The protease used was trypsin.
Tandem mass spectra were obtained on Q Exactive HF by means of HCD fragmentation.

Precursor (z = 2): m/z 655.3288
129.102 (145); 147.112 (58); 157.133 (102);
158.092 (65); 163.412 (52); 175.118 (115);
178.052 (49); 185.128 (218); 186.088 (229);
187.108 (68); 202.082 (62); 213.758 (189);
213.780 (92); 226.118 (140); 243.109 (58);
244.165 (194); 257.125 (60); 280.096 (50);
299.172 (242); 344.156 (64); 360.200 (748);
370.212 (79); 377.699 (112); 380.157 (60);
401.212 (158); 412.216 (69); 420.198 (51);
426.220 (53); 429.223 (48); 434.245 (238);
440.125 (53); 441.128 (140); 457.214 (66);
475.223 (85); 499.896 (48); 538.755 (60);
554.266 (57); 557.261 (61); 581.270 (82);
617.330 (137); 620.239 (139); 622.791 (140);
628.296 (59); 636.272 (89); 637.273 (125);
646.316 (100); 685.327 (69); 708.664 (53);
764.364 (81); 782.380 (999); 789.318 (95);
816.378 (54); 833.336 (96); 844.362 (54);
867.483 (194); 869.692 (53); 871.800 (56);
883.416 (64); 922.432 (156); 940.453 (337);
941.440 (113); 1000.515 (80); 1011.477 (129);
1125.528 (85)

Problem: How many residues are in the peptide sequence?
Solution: It contains 14 residues.

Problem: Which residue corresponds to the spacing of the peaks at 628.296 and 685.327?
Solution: With a residue mass of 57.021, glycine (G) matches the gap of 57.031.

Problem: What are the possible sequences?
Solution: IANAGTPGAGHTDK
Confidence: 0.99
Alternatives: none in contention

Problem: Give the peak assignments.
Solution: y1-H2O (129.102), y1 (147.112), a2 (157.133), b2 (185.128), internal GAG (186.088), internal PGA (226.118), internal NAG (243.109), internal ANA (257.125), b3 (299.172), internal NAGT (344.156), b4 (370.212), internal PGAGH (420.198), y12-H2O++ (554.266), y5 (557.261), y6 (628.296), parent-H2O++ (646.316), y7 (685.327), y8-H2O (764.364), y8 (782.380), y9 (883.416), y10-H2O (922.432), y10 (940.453), y11 (1011.477), y12 (1125.528)

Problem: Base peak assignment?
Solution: Identity of m/z 782.380: y8 - the last 8 residues (PGAGHTDK), charge 1+.